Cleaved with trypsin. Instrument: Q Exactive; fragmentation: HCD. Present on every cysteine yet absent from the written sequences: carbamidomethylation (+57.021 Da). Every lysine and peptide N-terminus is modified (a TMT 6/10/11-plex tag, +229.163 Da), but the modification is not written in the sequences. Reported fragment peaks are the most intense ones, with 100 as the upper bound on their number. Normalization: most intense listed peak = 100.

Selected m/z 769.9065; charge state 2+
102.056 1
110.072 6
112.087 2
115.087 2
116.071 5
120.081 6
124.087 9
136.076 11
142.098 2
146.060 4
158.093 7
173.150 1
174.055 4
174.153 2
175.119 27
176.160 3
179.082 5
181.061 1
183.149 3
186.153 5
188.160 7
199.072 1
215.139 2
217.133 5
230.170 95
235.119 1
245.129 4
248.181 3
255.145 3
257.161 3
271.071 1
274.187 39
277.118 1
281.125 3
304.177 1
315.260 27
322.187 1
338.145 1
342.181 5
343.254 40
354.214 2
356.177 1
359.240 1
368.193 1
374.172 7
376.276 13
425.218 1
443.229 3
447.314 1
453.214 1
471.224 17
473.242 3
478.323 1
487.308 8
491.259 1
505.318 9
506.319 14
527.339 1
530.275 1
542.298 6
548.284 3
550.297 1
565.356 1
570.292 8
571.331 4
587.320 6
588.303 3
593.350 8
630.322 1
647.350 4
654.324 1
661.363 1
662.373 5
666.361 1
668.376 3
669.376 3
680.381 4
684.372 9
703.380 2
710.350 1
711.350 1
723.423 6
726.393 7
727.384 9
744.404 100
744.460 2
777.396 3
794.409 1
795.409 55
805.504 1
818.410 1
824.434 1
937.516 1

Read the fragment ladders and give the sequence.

Taking the precursor at m/z 769.9065 with its charge of 2+, we get a neutral mass of 1537.798 Da.

The y series is read from the C-terminus and starts from water plus a proton (19.018):
y1 175.119: +156.101 = R
y2 274.187: +99.068 = V
y4 550.297: +276.110 = possibly E + F
y5 647.350: +97.053 = P
y6 744.404: +97.054 = P
Step from the final y ion to the whole peptide (MH+): 794.40 = a gap, not read here

b series | from N-terminus | start H+ (1.007):
b1 343.254: +342.247 = L/I with the terminal +229.16
b2 506.319: +163.065 = Y
b3 593.350: +87.031 = S
b4 680.381: +87.031 = S
b5 795.409: +115.028 = D

So far the sequence reads LYSSDPP<gap 276.110>VR, with masses in place of the unread parts. Mass does not tell L from I, so L stands for either.

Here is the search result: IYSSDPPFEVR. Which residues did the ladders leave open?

276.110: FE, 276.111 by calculation
Calculated mass 1537.798 Da; observed 1537.798 Da.

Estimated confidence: high, 99%
Fragment annotation: 102.056 [imm(E)]; 112.087 [imm(R-NH3)]; 120.081 [imm(F)]; 136.076 [imm(Y)]; 158.093 [y1-NH3]; 175.119 [y1]; 217.133 [int(PF-CO)]; 230.170 [cleaved tag]; 245.129 [int(PF)]; 257.161 [y2-NH3]; 274.187 [y2]; 277.118 [int(FE)]; 315.260 [a1]; 342.181 [int(PPF)]; 343.254 [b1]; 374.172 [int(PFE)]; 471.224 [int(PPFE)]; 473.242 [int(PFEV)]; 478.323 [a2]; 506.319 [b2]; 550.297 [y4]; 565.356 [a3]; 570.292 [int(PPFEV)]; 593.350 [b3]; 630.322 [y5-NH3]; 647.350 [y5]; 662.373 [b4-H2O]; 680.381 [b4]; 726.393 [y6-H2O]; 727.384 [y6-NH3]; 744.404 [y6]; 777.396 [b5-H2O]; 795.409 [b5]